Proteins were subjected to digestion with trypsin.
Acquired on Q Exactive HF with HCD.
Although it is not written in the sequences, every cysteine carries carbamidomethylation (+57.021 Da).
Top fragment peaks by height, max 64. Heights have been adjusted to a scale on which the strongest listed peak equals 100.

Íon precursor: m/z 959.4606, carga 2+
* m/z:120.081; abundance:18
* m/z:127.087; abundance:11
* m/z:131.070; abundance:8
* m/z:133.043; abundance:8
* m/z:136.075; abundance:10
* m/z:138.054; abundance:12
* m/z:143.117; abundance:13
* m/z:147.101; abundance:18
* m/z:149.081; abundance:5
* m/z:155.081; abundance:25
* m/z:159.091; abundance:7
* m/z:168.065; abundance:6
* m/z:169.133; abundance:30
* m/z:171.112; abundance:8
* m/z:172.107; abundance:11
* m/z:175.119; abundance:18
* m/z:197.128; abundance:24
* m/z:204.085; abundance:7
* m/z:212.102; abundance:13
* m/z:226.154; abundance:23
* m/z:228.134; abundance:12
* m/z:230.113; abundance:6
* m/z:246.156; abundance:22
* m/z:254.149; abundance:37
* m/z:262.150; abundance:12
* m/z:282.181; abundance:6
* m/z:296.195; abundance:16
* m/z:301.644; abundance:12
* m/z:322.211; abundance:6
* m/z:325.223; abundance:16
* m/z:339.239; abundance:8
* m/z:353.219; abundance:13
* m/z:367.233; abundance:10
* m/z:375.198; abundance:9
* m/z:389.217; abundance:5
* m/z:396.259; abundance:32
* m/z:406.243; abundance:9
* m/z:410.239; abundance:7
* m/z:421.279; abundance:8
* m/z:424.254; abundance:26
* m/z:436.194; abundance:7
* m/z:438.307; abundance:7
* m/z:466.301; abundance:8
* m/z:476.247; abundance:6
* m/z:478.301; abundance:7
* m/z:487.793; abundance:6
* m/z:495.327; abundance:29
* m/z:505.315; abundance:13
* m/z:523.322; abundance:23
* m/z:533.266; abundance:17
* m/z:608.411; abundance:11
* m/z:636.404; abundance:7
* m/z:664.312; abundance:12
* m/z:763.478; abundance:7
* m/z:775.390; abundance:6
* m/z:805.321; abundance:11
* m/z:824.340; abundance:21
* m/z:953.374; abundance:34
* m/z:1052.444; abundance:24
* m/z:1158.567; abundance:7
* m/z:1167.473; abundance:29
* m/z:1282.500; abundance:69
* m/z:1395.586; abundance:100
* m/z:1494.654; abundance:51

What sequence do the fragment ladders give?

The precursor, m/z 959.4606 with charge state 2+, has neutral mass 1916.907 Da.

y series from the C-terminal end, starting value H2O + H+ (19.018):
y1 175.119: +156.101 = R
y2 246.156: +71.037 = A
y3 375.198: +129.042 = E
y4 476.247: +101.049 = T
y5 533.266: +57.019 = G
y6 664.312: +131.046 = M
y7 824.340: +160.028 = C(+57.02)
y8 953.374: +129.034 = E
y9 1052.444: +99.070 = V
y10 1167.473: +115.029 = D
y11 1282.500: +115.027 = D
y12 1395.586: +113.086 = L/I
y13 1494.654: +99.068 = V
Spacing between the final y ion and MH+: 423.26 = a stretch that the mass alone does not identify

With a proton (1.007) as the starting point, the b ladder from the N-terminus reads:
b2 171.112: +170.105 = a gap consistent with A + V, or G + L/I
b3 228.134: +57.022 = G
b5 424.254: +196.120 = a gap consistent with P + V
b6 523.322: +99.068 = V
b7 636.404: +113.082 = L/I

These steps get as far as [170.105 Da]G[196.120 Da]VLDDVECMGTEAR, leaving the gaps open. Leu and Ile weigh the same, so both are written L.

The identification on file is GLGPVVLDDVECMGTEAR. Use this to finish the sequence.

170.105 = GL (calculated 170.106)
196.120 = PV (calculated 196.121)
The whole peptide comes to 1916.897 Da, against 1916.907 measured.

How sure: near certain, 99%
What each peak is: 175.119 y1 | 246.156 y2 | 375.198 y3 | 476.247 y4 | 533.266 y5 | 664.312 y6 | 824.340 y7 | 953.374 y8 | 1052.444 y9 | 1167.473 y10 | 1282.500 y11 | 1395.586 y12 | 1494.654 y13 | 171.112 b2 | 228.134 b3 | 424.254 b5 | 523.322 b6 | 636.404 b7 | 406.243 b5-H2O | 505.315 b6-H2O | 143.117 a2 | 396.259 a5 | 495.327 a6 | 608.411 a7 | 127.087 int(GP-CO) | 155.081 int(GP) | 169.133 int(PV-CO) | 197.128 int(PV) | 254.149 int(GPV) | 296.195 int(PVV) | 353.219 int(GPVV) | 367.233 int(LGPV) | 133.043 immonium C(cam)